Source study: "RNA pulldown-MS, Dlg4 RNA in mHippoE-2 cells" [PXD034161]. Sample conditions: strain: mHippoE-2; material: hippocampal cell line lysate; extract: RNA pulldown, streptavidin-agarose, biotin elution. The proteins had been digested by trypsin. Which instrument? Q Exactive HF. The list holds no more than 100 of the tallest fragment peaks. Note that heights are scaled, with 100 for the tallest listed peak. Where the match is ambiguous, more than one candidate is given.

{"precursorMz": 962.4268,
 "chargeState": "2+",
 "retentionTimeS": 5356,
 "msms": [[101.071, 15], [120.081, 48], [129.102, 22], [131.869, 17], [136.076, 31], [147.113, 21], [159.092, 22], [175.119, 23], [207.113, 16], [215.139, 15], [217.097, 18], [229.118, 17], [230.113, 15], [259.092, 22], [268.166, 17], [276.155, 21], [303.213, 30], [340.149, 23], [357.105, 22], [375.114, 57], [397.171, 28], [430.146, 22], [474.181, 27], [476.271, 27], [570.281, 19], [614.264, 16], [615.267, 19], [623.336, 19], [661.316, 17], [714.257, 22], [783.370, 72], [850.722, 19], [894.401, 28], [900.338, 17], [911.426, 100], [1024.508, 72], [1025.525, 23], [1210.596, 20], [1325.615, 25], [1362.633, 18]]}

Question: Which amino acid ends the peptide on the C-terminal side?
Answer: That is lysine (K).

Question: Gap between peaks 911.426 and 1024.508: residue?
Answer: With a residue mass of 113.084, leucine or isoleucine (L/I) matches the gap of 113.082.

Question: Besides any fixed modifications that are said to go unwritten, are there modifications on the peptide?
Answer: Yes, it is modified: cyclisation to pyroglutamate on the N-terminus and carbamidomethylation on C11.

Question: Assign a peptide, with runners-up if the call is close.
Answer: [Gln->pyro-Glu]-QEVGSDDWIQC[Carbamidomethyl]FSIEK, probability 0.99

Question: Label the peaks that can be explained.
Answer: imm(Q) at 101.071; imm(F) at 120.081; y1-18 at 129.102; y1 at 147.113; imm(W) at 159.092; int(EV) at 229.118; y2 at 276.155; b3 at 340.149; int(GSDD) at 375.114; b4 at 397.171; y4 at 476.271; y5 at 623.336; b7 at 714.257; y6 at 783.370; y7-17 at 894.401; b8 at 900.338; y7 at 911.426; y8 at 1024.508; y9 at 1210.596; y10 at 1325.615

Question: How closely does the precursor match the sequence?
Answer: With a calculated m/z of 962.4251, the error comes to +1.8 ppm.

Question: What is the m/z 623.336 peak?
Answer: mz=623.336; ion=y5; description=the last 5 residues (FSIEK), charge 1+

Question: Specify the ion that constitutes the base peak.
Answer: Identity of m/z 911.426: y7 - the last 7 residues (QCFSIEK), charge 1+.

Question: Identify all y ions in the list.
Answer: y1, y2, y4, y5, y6, y7, y8, y9 and y10.